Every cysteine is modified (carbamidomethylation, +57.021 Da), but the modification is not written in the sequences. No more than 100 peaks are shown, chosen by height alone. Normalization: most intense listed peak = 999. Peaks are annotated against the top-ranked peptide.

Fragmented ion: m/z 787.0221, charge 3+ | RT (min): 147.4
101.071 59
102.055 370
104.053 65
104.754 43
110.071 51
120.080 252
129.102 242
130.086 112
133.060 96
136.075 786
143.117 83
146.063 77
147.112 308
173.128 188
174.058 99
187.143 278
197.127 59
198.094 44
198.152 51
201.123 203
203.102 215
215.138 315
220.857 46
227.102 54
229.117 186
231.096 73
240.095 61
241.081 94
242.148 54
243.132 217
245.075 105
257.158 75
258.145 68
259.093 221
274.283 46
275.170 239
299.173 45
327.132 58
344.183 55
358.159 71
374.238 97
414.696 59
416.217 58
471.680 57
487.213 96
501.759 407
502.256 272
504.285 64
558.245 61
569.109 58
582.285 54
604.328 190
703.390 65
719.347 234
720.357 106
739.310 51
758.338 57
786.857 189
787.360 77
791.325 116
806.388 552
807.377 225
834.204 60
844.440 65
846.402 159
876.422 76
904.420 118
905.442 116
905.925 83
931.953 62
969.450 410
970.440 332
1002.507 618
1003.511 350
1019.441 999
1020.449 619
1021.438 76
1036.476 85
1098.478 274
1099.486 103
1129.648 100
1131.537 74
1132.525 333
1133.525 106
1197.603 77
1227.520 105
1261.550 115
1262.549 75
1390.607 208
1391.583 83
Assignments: y1 +K = 147.11, y2 +Q = 275.17, y3 +V = 374.24, y5 +TE = 604.33, y6 +D = 719.35, y7 +S = 806.39, y8 +Y = 969.45, y9 +E = 1098.48, y10 +E = 1227.52, b1 +[+42.0106]-M = 174.06, b7 = 791.33, b8 +L = 904.42, b9 +D = 1019.44, b10 +I = 1132.53, b12 +EE = 1390.61, y1-H2O = 129.10, y1-NH3 = 130.09, y2-H2O = 257.16, y2-NH3 = 258.15, b10-NH3++ = 558.25, a1 = 146.06, a8 = 876.42, SL-CO internal = 173.13, SL internal = 201.12, TE-CO internal = 203.10, IE-CO internal = 215.14, LD internal = 229.12, TE internal = 231.10, EE-H2O internal = 241.08, IE internal = 243.13, EE internal = 259.09, DIE internal = 358.16, immonium Q = 101.07, immonium E = 102.06, immonium M = 104.05, immonium Y = 136.08, b9 isotope = 1020.45, y9 isotope = 1099.49, b10 isotope = 1133.53
Assignment: [+42.0106]-MDGTRTSLDIEEYSDTEVQK (99%)
Mods: acetylation on the N-terminus | Formula: C97H155N25O41S | Calculated mass: 2358.0533 Da | Matched intensity: 60% | Protein match: Thiopurine S-methyltransferase (TPMT, P51580) | Position in protein: 1-20 | Protein's organism: Homo sapiens | Precursor neutral mass: 2358.044 Da

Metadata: Species: Homo sapiens. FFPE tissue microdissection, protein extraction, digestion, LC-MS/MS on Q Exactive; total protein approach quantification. Experimental condition: material: colorectal tissue, microdissected cells (FFPE); clinical group: normal mucosa. The digestion used trypsin. Which fragmentation method? HCD.